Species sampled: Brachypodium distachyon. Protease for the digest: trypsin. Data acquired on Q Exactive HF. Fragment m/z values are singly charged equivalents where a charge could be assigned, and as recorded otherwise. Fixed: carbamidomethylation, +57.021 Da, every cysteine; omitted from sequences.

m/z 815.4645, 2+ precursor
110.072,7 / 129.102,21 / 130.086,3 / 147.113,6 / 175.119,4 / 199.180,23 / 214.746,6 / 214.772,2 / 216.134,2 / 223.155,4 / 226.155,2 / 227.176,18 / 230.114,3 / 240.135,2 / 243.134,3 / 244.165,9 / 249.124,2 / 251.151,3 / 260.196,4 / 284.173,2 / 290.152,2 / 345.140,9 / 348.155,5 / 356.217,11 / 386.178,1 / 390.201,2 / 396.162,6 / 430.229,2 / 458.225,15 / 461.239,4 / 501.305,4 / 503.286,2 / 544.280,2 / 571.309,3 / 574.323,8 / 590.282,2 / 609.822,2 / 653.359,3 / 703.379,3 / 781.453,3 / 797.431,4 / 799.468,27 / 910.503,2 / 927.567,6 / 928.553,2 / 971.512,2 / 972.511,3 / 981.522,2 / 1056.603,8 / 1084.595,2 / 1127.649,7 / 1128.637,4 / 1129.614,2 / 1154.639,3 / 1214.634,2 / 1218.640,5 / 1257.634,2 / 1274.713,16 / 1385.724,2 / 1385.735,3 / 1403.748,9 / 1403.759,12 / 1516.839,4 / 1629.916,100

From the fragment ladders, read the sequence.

Precursor (2+) at m/z 815.4645: neutral mass 1628.914 Da.

y ladder, starting at 19.018 for water plus a proton, read from the C-terminus:
y1 147.113: +128.095 = K
y2 260.196: +113.083 = L/I
y 799.468: +539.272 = an unassigned stretch
y 927.567: +128.099 = K
y 1127.649: +200.082 = a gap that may be A + E (this step gives no order)
y 1274.713: +147.064 = F
y 1403.748: +129.035 = E
y 1516.839: +113.091 = L/I
The whole peptide (MH+) lies 113.08 above the last y ion, matching L/I

b fragments, read from the N-terminus, starting with one proton (1.007):
b2 227.176: +226.169 = tentatively L/I + L/I
b3 356.217: +129.041 = E
b4 503.286: +147.069 = F
b5 574.323: +71.037 = A
b 1056.603: +482.280 = an unassigned stretch

From b 574.323, y 927.567 and the neutral mass: 129.04 = E
From b 1056.603, y 799.468 and the neutral mass: 225.14 = a gap that may be K + P (this step gives no order)
From b 1056.603, y 260.196 and the neutral mass: 314.13 = a gap that may be Q + W (this step gives no order)

Sequence with mass gaps: LLEFAEK<225.14><314.13>LK. Each L may be isoleucine.

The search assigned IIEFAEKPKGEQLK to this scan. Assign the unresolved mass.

225.14 Da is PK, whose residues add up to 225.148.
314.13 Da is GEQ, whose residues add up to 314.123.
Peptide mass: 1628.914 Da (calculated).

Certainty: 99%
Interpreted peaks: y1-H2O (129.102); y1-NH3 (130.086); y1 (147.113); a2 (199.180); b2 (227.176); y2 (260.196); int EFA (348.155); b3 (356.217); int IEF (390.201); int IEFA (461.239); b4 (503.286); b5 (574.323); int PKGEQL (653.359); y7-H2O (781.453); y7 (799.468); b8-H2O (910.503); y8 (927.567); b9 (1056.603); y10 (1127.649); y11 (1274.713); y12-H2O (1385.735); y12 (1403.748); y13 (1516.839); parent (1629.916)